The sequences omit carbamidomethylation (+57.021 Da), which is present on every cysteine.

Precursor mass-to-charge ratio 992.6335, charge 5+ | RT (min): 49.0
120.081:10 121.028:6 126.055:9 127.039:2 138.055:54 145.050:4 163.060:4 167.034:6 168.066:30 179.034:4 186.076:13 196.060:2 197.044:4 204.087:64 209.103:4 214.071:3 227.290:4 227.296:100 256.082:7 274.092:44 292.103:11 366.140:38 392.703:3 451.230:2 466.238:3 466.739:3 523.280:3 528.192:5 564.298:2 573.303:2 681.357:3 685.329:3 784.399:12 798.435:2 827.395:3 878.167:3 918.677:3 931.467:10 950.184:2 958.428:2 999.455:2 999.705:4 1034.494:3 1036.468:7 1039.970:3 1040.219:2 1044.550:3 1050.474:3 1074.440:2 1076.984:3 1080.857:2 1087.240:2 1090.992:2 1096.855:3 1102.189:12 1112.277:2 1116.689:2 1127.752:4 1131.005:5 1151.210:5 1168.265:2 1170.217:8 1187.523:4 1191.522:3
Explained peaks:
F immonium: 120.081
HexNAc fragment oxonium: 138.055
HexNAc-2H2O oxonium: 168.066
HexNAc-H2O oxonium: 186.076
HexNAc oxonium: 204.087
b2: 209.103
HexHexNAc oxonium: 366.140
b7 2+: 392.703
b4: 451.230
b8 2+: 466.238
b8 2+ isotope: 466.739
Hex2HexNAc oxonium: 528.192
b10-H2O 2+: 564.298
b10 2+: 573.303
b6: 685.329
b7: 784.399
b8: 931.467
Y0 3+: 1034.494
b9: 1044.550
Y1 3+: 1102.189
Possible peptides:
1. HAELSFVFLTDGVTGNDSLHESAHSM[Oxidation]RK with an N-glycan of about 1858 Da, composition not settled (90%)

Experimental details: Species sampled: Homo sapiens. The proteins were cleaved with trypsin. Setup: Orbitrap Exploris 480, HCD.